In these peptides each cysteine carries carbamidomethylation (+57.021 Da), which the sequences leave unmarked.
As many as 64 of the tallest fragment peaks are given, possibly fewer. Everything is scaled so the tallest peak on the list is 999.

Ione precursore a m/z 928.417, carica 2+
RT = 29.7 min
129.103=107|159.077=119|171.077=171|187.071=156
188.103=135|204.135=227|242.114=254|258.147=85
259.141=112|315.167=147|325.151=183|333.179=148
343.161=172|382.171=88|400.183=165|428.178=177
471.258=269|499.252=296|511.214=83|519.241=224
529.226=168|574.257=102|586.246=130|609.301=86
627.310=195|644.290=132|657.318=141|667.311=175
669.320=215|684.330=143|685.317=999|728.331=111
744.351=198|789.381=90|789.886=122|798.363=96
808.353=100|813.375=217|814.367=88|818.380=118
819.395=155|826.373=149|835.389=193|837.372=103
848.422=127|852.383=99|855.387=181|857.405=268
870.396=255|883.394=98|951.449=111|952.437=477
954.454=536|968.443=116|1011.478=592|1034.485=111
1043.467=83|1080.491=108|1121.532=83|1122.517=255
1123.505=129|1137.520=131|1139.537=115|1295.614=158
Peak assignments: {"129.103": "y1-H2O+", "159.077": "a2+", "187.071": "b2+", "204.135": "y2+", "242.114": "internal P[+15.9949]GA", "258.147": "internal TGV", "315.167": "y3-H2O+", "333.179": "y3+", "343.161": "internal P[+15.9949]GAT", "400.183": "a5+", "428.178": "b5+", "499.252": "internal P[+15.9949]GATGV", "511.214": "b6-H2O+", "519.241": "y5+", "529.226": "b6+", "586.246": "b7+", "657.318": "a8+", "667.311": "b8-H2O+", "685.317": "b8+", "813.375": "b9+", "835.389": "y18++", "852.383": "b10-H2O+", "855.387": "y9-H2O+", "870.396": "b10+", "1043.467": "y11+"}
Call: GEP[+15.9949]GATGVQGP[+15.9949]P[+15.9949]GP[+15.9949]AGEEGK
Match probability: 70%
Measured neutral mass: 1854.819 Da

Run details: Sample: Mus musculus. The study asks how internal organs heal injuries, tracing preexisting extracellular matrix labeled with NHS-biotin (EZ-LINK) on the mesothelial surface of peritoneum, liver and cecum. Twenty-four hours after injury at a site distant from the label, labeled matrix from the original patch and from the wound was pulled down and analysed by proteomics to compare organ-specific matrix composition. Sample details: strain: C57BL/6J; genotype: wild type; material: peritoneum; site: original labeled patch; treatment: surface matrix labeling with NHS-biotin and distant injury; time: 24 hours post injury; extract: streptavidin pulldown of biotin-labeled matrix. Proteins were digested with trypsin. MS instrument: Q Exactive HF | fragmentation: HCD.